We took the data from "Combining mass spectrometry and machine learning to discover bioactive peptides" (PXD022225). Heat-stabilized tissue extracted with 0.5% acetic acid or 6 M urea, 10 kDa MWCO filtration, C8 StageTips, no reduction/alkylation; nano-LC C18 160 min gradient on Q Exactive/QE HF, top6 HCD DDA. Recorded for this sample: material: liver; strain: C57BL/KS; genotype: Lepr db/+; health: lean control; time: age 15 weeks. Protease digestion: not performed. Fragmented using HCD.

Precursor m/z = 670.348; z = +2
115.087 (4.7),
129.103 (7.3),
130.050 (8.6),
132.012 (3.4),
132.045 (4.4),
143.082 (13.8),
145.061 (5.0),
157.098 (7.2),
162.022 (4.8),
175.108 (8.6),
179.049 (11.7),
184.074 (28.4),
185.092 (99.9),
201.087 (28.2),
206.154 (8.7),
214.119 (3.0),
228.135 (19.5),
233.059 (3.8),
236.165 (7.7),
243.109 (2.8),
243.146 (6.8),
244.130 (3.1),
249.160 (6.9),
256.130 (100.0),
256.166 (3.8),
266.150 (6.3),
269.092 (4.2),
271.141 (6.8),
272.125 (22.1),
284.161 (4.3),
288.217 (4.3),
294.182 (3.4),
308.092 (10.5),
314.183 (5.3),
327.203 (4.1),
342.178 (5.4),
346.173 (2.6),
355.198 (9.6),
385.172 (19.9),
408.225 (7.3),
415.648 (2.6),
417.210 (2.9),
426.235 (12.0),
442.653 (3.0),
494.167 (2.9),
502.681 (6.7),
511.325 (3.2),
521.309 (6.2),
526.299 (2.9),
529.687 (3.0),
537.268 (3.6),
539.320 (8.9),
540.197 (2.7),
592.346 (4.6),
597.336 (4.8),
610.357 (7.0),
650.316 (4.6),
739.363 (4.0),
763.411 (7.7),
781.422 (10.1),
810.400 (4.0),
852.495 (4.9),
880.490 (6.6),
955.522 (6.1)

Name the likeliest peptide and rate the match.
(+42.01)-AAAEPSVAALAGGGVG 99%

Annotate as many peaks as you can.
115.087 is internal AA-CO | 143.082 is internal AA | 157.098 is a2 | 175.108 is y2 | 185.092 is b2 | 201.087 is internal AE | 214.119 is y3-H2O | 228.135 is a3 | 243.109 is internal AGGG | 256.130 is b3 | 256.166 is internal AAL | 266.150 is internal PSV-H2O | 271.141 is y4-H2O | 272.125 is internal AAE | 284.161 is internal PSV | 327.203 is internal AALA | 346.173 is y5 | 355.198 is internal PSVA | 385.172 is b4 | 417.210 is y6 | 426.235 is internal PSVAA | 539.320 is internal PSVAAL | 650.316 is b7-H2O | 739.363 is b8 | 810.400 is b9 | 955.522 is y12

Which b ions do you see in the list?
b2, b3, b4, b8 and b9.

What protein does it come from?
Isochorismatase domain-containing protein 1 (Isoc1, Q91V64), residues 2 to 17.